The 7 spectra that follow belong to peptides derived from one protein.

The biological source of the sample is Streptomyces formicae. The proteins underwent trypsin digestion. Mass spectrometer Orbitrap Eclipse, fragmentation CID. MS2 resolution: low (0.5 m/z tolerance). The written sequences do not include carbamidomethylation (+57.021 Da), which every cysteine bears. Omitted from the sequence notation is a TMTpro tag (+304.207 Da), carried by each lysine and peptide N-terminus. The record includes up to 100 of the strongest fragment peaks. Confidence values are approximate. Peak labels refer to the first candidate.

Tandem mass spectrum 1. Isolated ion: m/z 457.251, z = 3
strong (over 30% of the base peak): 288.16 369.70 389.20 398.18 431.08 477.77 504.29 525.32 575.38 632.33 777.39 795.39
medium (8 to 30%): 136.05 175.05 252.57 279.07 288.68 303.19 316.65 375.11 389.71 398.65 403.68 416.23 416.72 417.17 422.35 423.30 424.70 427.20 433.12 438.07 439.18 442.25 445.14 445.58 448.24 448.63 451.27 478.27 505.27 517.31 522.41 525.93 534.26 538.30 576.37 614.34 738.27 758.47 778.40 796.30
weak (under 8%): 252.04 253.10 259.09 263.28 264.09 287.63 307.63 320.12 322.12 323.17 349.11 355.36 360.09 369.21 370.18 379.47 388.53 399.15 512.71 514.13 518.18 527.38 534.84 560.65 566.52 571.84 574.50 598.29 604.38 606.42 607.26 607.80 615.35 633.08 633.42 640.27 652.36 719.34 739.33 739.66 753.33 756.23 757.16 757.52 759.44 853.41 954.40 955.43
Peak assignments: y1 +R = 175.05, y2 +Q = 303.19, y3 +I = 416.23, y4 +T = 517.31, y5 +D = 632.33, y5^2 = 316.65, y6 +Y = 795.39, y6^2 = 398.18, b2 +QA = 504.29, b3 +A = 575.38, b3^2 = 288.16, b4 +Y = 738.27, b4^2 = 369.70, b5 +D = 853.41, b5^2 = 427.20, b6 +T = 954.40, b6^2 = 477.77, b7^2 +I = 534.26, b8^2 +Q = 598.29, y5-H2O = 614.34, b7-H2O^2 = 525.32, p-H2O^3 = 451.27, imm(Y) = 136.05, b2 M+1 = 505.27, y4 M+1 = 518.18, b3 M+1 = 576.37, y6 M+1 = 796.30
Top hit: QAAYDTIQR - 99%

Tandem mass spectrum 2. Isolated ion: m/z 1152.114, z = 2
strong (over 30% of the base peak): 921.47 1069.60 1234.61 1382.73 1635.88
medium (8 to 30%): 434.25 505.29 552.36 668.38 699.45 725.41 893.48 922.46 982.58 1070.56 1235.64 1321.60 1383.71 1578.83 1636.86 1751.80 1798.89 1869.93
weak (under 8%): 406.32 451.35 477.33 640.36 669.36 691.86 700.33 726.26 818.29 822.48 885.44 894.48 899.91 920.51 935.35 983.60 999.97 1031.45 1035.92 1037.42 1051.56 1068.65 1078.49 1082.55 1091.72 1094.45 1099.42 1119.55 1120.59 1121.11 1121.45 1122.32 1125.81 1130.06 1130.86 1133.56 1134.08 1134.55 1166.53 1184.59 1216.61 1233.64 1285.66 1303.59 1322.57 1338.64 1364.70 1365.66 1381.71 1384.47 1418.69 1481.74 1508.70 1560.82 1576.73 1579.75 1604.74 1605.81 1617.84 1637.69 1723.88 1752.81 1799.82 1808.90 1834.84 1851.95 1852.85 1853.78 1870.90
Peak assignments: y1 +K = 451.35, y2 +T = 552.36, y3 +F = 699.45, y4 +W = 885.44, y5 +P = 982.58, y6 +S = 1069.60, y7 +D = 1184.59, y8 +T = 1285.66, y9 +P = 1382.73, y11 +PV = 1578.83, y12 +G = 1635.88, y13 +Y = 1798.89, y13^2 = 899.91, y14 +A = 1869.93, b1 +E = 434.25, b2 +A = 505.29, b3 +Y = 668.38, b4 +G = 725.41, b5 +P = 822.48, b6 +V = 921.47, b8 +PT = 1119.55, b9 +D = 1234.61, b10 +S = 1321.60, b11 +P = 1418.69, b12 +W = 1604.74, b13 +F = 1751.80, b14 +T = 1852.85, y6-H2O = 1051.56, y9-H2O = 1364.70, y12-H2O = 1617.84, b10-H2O = 1303.59, b14-H2O = 1834.84, a3 = 640.36, a6 = 893.48, b3 M+1 = 669.36, y3 M+1 = 700.33, b4 M+1 = 726.26, b6 M+1 = 922.46, y5 M+1 = 983.60, y6 M+1 = 1070.56, b8 M+1 = 1120.59, b9 M+1 = 1235.64, b10 M+1 = 1322.57, y9 M+1 = 1383.71, y11 M+1 = 1579.75, b12 M+1 = 1605.81, y12 M+1 = 1636.86, b13 M+1 = 1752.81, y13 M+1 = 1799.82, b14 M+1 = 1853.78, y14 M+1 = 1870.90
Top hit: EAYGPVPTDSPWFTK - 99%

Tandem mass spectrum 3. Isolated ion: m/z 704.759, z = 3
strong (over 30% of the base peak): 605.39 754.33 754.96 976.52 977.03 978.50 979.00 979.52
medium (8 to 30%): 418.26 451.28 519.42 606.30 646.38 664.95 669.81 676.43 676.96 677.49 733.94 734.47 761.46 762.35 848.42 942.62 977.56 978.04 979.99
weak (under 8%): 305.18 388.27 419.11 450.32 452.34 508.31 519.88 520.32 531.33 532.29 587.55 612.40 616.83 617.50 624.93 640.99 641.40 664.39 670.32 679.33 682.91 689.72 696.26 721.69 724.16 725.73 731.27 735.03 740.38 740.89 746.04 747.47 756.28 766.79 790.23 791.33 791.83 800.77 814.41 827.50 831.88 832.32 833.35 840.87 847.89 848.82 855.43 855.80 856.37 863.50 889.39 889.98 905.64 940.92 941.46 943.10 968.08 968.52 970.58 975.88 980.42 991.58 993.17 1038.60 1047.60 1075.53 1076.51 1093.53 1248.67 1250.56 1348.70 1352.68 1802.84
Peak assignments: y1 +K = 451.28, y2 +G = 508.31, y3 +P = 605.39, y4^2 +K = 519.42, y5^2 +W = 612.40, y6^2 +G = 640.99, y7^2 +A = 676.43, y8^2 +D = 733.94, y9^2 +D = 791.33, y10^2 +L = 848.42, b1 +L = 418.26, b2 +L = 531.33, b3 +D = 646.38, b4 +D = 761.46, b6 +AG = 889.39, b7 +W = 1075.53, b8^2 +K = 754.33, b5-H2O = 814.41, b1 M+1 = 419.11, y1 M+1 = 452.34, y3 M+1 = 606.30, b4 M+1 = 762.35
Top hit: LLDDAGWKPGK - 99%

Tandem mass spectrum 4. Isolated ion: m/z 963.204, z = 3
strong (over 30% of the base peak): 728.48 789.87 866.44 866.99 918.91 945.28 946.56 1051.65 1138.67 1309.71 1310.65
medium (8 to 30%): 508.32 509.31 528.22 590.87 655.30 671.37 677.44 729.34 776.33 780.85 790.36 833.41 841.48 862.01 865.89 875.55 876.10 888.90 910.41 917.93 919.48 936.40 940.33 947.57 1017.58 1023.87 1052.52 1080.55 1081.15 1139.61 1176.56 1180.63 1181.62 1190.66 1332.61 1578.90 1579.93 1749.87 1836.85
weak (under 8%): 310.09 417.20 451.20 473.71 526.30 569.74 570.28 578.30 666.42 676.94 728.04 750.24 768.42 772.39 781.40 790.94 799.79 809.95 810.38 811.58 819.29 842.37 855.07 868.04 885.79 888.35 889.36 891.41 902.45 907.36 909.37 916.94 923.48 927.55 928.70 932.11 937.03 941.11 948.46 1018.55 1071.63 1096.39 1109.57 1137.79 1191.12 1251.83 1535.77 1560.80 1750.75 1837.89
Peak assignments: y1 +K = 451.20, y2 +G = 508.32, y3 +Y = 671.37, y4 +G = 728.48, y5 +L = 841.48, y7 +PL = 1051.65, y7^2 = 526.30, y8 +S = 1138.67, y9 +L = 1251.83, y10^2 +T = 676.94, y12 +PE = 1578.90, y12^2 = 789.87, y14^2 +YE = 936.40, b3 +DSA = 578.30, b4 +V = 677.44, b5 +V = 776.33, b6 +G = 833.41, b7 +I = 946.56, b8 +A = 1017.58, b9 +Y = 1180.63, b9^2 = 590.87, b10 +E = 1309.71, b10^2 = 655.30, b12 +PE = 1535.77, b12^2 = 768.42, b14 +TL = 1749.87, b14^2 = 875.55, b15 +S = 1836.85, b15^2 = 918.91, b17^2 +PL = 1023.87, b18^2 +L = 1080.55, b20^2 +GY = 1190.66, b13-H2O^2 = 809.95, b14-H2O^2 = 866.44, b18-H2O^2 = 1071.63, y4 M+1 = 729.34, y5 M+1 = 842.37, b7 M+1 = 947.57, b8 M+1 = 1018.55, y7 M+1 = 1052.52, y8 M+1 = 1139.61, b9 M+1 = 1181.62, b10 M+1 = 1310.65, y12 M+1 = 1579.93, b14 M+1 = 1750.75, b15 M+1 = 1837.89
Top hit: DSAVVGIAYEPETLSPLLGYGK - 99%

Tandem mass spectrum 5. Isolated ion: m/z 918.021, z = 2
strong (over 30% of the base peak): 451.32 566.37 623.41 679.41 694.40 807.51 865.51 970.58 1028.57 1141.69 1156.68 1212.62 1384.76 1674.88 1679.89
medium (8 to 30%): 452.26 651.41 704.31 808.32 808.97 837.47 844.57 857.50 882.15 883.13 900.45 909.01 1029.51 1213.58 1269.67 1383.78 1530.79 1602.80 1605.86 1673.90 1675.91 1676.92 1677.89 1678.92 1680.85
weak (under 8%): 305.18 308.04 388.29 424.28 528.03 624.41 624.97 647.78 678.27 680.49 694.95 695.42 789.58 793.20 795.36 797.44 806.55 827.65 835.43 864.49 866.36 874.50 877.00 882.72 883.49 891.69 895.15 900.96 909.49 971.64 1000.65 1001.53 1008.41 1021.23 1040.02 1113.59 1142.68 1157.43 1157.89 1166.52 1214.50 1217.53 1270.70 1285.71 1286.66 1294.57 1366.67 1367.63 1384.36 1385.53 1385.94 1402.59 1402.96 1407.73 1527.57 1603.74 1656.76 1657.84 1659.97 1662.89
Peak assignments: y1 +K = 451.32, y3 +GD = 623.41, y4 +A = 694.40, y5 +L = 807.51, y6 +Y = 970.58, y7 +W = 1156.68, y9 +NL = 1383.78, b1 +F = 452.26, b3 +NL = 679.41, b4 +W = 865.51, b5 +Y = 1028.57, b6 +L = 1141.69, b7 +A = 1212.62, b9 +GD = 1384.76, y5-H2O = 789.58, a1 = 424.28, a3 = 651.41, a4 = 837.47, y2 or b2 = 566.37, b8 or y8 = 1269.67, p-H2O^2 = 909.01, y3 M+1 = 624.41, b3 M+1 = 680.49, y5 M+1 = 808.32, b4 M+1 = 866.36, y6 M+1 = 971.64, b5 M+1 = 1029.51, b6 M+1 = 1142.68, b7 M+1 = 1213.58
Top hit: FNLWYLAGDK - 99%

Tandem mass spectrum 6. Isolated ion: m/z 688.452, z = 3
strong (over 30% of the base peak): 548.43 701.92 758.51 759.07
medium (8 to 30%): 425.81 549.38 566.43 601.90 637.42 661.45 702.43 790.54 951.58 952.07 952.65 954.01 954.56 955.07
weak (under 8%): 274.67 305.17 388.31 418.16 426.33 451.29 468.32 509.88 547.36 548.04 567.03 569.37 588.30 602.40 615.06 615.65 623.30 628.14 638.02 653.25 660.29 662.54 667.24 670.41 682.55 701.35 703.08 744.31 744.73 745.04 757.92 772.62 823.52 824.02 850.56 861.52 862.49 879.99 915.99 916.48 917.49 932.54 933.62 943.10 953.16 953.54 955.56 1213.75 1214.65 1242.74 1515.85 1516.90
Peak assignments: y1 +K = 451.29, y2 +P = 548.43, y3 +L = 661.45, y4 +E = 790.54, y5 +A = 861.52, y6 +A = 932.54, y9 +PAL = 1213.75, y10^2 +K = 824.02, b1 +L = 418.16, b2 +K = 850.56, b2^2 = 425.81, b4^2 +PA = 509.88, b5^2 +L = 566.43, b6^2 +A = 601.90, b7^2 +A = 637.42, b8^2 +E = 701.92, b9^2 +L = 758.51, y4-H2O = 772.62, y2 M+1 = 549.38, y3 M+1 = 662.54, y5 M+1 = 862.49, y6 M+1 = 933.62, y9 M+1 = 1214.65
Top hit: LKPALAAELPK - 99%

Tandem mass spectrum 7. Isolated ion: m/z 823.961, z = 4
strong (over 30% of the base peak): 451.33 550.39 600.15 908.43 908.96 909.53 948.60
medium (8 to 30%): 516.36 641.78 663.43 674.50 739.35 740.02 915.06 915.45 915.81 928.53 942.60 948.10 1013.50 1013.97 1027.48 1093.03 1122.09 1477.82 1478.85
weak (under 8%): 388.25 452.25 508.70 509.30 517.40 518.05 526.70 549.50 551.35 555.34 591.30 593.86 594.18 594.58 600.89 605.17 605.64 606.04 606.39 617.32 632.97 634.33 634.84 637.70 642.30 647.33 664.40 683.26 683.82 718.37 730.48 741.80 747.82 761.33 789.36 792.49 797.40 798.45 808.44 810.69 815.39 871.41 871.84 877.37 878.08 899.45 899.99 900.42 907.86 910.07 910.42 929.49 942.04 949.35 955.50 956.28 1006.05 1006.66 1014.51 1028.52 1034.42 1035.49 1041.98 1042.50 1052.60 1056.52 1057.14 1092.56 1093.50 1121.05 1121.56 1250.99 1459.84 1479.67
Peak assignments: y1 +K = 451.33, y2 +V = 550.39, y3 +L = 663.43, y4 +E = 792.49, y6 +PY = 1052.60, y11 = 1477.82, y11^2 = 739.35, y13^2 +TK = 1006.05, y20^3 = 915.81, b3 +QDV = 647.33, b4 +N = 761.33, b7 +TGD = 1034.42, b9^2 +FT = 641.78, b11^2 +TK = 908.96, b13^2 +PI = 1013.97, b15^2 +GT = 1093.03, b12-H2O^2 = 948.10, y1 M+1 = 452.25, y2 M+1 = 551.35, y3 M+1 = 664.40, b7 M+1 = 1035.49, y11 M+1 = 1478.85
Top hit: QDVNTGDFTTKPIGTGPYELVK - 99%

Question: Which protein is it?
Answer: Nickel ABC transporter, periplasmic nickel-binding protein nikA2 (KY5_0784c, A0A291Q2H3).

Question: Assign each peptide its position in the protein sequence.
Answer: DSAVVGIAYEPETLSPLLGYGK (39-60), LKPALAAELPK (79-89), QDVNTGDFTTKPIGTGPYELVK (180-201), EAYGPVPTDSPWFTK (316-330), LLDDAGWKPGK (344-354), FNLWYLAGDK (367-376), QAAYDTIQR (470-478).

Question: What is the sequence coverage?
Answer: 19% of the sequence (100 out of 531 residues).